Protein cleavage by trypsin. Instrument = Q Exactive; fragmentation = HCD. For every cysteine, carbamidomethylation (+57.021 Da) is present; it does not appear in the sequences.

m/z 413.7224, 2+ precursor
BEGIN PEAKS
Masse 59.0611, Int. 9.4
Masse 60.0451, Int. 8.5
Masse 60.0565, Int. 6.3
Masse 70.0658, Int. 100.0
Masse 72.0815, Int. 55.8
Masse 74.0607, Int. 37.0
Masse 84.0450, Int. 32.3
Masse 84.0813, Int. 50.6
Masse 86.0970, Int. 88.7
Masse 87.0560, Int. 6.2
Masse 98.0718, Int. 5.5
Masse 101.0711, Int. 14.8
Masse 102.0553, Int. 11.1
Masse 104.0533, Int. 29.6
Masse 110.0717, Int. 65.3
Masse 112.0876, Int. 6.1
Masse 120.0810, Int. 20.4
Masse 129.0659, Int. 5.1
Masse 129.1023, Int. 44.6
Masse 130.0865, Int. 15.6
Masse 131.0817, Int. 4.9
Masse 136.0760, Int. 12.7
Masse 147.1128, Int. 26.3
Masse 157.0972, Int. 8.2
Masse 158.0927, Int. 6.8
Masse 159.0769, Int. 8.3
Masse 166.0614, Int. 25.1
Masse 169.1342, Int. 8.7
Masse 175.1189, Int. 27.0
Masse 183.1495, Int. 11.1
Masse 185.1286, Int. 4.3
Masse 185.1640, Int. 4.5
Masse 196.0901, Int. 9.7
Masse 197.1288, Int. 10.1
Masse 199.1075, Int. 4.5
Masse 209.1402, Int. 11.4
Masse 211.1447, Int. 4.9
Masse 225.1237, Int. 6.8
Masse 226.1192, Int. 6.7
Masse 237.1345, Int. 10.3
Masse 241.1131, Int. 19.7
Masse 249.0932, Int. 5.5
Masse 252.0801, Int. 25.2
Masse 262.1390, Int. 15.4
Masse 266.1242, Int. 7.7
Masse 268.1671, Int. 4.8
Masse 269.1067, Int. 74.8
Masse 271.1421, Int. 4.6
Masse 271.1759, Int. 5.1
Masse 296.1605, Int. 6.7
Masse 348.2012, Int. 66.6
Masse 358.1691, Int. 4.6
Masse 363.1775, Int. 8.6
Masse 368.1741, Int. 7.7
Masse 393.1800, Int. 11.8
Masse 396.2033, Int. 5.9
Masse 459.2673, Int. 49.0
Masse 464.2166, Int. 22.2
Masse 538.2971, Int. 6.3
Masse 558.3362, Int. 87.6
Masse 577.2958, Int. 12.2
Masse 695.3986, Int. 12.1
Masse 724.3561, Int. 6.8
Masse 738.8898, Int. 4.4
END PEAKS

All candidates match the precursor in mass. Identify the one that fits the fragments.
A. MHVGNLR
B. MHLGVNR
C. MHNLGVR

The answer is MHVGNLR, option A. How many b and y ions does each candidate match? 7 for A, 5 for B and 5 for C.

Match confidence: 0.95
Fragment assignments: imm V = 72.08, imm L/I = 86.10, imm N = 87.06, imm M = 104.05, imm H = 110.07, imm R-NH3 = 112.09, internal VG-CO = 129.10, internal VG = 157.10, y1-NH3+ = 158.09, y1+ = 175.12, internal HV-CO = 209.14, internal HV = 237.13, a2+ = 241.11, b2+ = 269.11, internal VGN = 271.14, y2-NH3+ = 271.18, y6++ = 348.20, b3+ = 368.17, y4+ = 459.27, y5+ = 558.34, y6+ = 695.40